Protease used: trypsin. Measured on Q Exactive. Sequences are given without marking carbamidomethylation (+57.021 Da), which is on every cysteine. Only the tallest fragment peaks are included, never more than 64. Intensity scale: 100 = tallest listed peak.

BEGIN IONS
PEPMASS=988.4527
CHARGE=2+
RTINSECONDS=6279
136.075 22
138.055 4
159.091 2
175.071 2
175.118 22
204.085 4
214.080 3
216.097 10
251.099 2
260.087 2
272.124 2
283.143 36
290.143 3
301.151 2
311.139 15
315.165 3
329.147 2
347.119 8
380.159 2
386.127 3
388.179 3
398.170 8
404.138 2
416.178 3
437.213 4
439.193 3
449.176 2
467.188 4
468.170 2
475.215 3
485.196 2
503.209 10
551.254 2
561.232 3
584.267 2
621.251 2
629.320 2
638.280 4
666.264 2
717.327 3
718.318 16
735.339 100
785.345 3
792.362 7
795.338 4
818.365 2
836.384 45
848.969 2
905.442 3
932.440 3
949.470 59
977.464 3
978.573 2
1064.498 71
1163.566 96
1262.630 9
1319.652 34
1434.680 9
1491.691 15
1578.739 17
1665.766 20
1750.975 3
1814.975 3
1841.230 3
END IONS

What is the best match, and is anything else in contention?
FYSSGDGVVDLTPSNFDR
ID confidence: confident, 99%

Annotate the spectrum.
  136.075 imm(Y)
  175.071 int. SS
  175.118 y1
  251.099 int. YS
  260.087 int. SGD
  272.124 int. DGV
  283.143 a2
  290.143 y2
  311.139 b2
  329.147 int. GDGV
  347.119 int. SSGD
  380.159 b3-18
  398.170 b3
  437.213 y3
  467.188 b4-18
  485.196 b4
  551.254 y4
  561.232 int. PSNFD
  638.280 y5
  717.327 y6-18
  718.318 y6-17
  735.339 y6
  836.384 y7
  932.440 y8-17
  949.470 y8
  1064.498 y9
  1163.566 y10
  1262.630 y11
  1319.652 y12
  1434.680 y13
  1491.691 y14
  1578.739 y15
  1665.766 y16